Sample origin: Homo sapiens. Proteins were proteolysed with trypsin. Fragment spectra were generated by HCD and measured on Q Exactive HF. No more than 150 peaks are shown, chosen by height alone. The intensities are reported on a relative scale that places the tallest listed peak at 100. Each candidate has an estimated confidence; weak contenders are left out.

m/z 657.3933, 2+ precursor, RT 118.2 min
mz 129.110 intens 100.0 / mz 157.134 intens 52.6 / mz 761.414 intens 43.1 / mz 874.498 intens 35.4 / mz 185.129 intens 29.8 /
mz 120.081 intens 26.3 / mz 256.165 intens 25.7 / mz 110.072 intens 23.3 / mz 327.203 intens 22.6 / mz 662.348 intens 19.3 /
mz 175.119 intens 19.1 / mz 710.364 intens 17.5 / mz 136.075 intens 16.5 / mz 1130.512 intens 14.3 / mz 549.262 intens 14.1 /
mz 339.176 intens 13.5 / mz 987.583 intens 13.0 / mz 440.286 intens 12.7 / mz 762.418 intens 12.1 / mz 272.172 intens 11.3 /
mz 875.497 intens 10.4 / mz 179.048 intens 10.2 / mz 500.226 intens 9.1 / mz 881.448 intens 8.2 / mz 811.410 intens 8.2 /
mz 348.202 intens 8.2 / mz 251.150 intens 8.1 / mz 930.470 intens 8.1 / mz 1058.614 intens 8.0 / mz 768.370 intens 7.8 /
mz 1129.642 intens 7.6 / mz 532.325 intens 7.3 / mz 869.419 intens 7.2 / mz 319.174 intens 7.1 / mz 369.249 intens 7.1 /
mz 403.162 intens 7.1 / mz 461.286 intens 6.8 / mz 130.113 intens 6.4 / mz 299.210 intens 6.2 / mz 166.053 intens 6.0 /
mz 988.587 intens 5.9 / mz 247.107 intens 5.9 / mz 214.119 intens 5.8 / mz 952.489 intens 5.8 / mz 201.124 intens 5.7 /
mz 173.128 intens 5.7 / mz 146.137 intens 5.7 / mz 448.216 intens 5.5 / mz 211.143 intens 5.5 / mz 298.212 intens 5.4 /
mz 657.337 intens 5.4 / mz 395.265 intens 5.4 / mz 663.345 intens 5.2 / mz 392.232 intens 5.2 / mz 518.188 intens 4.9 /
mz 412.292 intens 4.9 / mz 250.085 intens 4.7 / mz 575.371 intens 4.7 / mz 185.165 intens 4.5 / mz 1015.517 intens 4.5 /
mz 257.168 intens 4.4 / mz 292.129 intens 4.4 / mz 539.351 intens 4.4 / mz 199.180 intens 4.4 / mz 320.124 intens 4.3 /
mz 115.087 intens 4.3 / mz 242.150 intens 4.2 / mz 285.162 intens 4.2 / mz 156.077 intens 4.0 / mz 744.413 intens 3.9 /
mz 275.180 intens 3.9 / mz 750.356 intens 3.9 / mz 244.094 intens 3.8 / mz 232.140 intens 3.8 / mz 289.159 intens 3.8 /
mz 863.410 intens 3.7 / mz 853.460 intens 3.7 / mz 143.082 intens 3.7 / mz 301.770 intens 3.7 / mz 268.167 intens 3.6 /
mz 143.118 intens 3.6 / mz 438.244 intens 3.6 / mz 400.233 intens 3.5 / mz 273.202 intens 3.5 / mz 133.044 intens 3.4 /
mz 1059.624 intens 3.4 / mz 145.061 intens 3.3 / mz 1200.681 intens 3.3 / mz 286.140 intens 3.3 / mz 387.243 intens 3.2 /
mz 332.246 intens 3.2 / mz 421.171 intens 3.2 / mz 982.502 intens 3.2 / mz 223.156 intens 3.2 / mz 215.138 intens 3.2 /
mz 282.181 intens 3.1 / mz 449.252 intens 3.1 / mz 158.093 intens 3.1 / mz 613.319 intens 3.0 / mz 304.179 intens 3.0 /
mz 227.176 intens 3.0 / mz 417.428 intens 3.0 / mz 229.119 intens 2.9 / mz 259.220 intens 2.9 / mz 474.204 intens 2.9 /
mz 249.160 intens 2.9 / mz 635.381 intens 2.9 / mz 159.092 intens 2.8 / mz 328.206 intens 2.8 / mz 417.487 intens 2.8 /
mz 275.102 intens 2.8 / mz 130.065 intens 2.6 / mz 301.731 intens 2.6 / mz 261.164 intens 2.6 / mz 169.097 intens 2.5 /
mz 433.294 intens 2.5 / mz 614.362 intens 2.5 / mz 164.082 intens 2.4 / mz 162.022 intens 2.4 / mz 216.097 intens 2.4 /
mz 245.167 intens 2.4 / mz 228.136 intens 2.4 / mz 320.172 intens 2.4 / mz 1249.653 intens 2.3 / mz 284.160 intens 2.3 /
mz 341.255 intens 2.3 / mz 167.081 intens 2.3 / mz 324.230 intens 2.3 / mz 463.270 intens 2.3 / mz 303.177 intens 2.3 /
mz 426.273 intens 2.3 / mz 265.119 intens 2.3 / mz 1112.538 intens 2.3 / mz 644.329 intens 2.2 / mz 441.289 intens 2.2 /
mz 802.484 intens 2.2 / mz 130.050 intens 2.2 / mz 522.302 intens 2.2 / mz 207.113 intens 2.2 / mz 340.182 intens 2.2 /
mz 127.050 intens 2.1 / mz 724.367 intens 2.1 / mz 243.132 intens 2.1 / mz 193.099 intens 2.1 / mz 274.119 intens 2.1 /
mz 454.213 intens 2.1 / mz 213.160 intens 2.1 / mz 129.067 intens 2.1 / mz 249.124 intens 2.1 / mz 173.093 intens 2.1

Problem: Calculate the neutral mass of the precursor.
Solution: 1312.772 Da, from (m/z − 1.00728) × 2.

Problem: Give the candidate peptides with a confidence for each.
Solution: LAAALIVLTESGR
Confidence in the match: 0.99

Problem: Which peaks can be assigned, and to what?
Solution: 157.134: a2, 158.093: y1-NH3, 175.119: y1, 185.129: b2, 214.119: internal AAA, 232.140: y2, 256.165: b3, 257.168: b3 isotope, 298.212: internal ALI, 299.210: a4, 319.174: y3, 327.203: b4, 328.206: b4 isotope, 369.249: internal AALI, 412.292: a5, 440.286: b5, 441.289: b5 isotope, 448.216: y4, 549.262: y5, 644.329: y6-H2O, 662.348: y6, 663.345: y6 isotope, 761.414: y7, 762.418: y7 isotope, 874.498: y8, 875.497: y8 isotope, 987.583: y9, 988.587: y9 isotope, 1058.614: y10, 1059.624: y10 isotope

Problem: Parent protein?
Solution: Isoform M1 of Pyruvate kinase PKM (PKM, P14618-2), residues 424 to 436.

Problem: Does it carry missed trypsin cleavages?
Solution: Missed cleavages: none.

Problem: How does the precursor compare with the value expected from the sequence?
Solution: Taking 657.3930 as the calculated m/z, the error equals +0.5 ppm.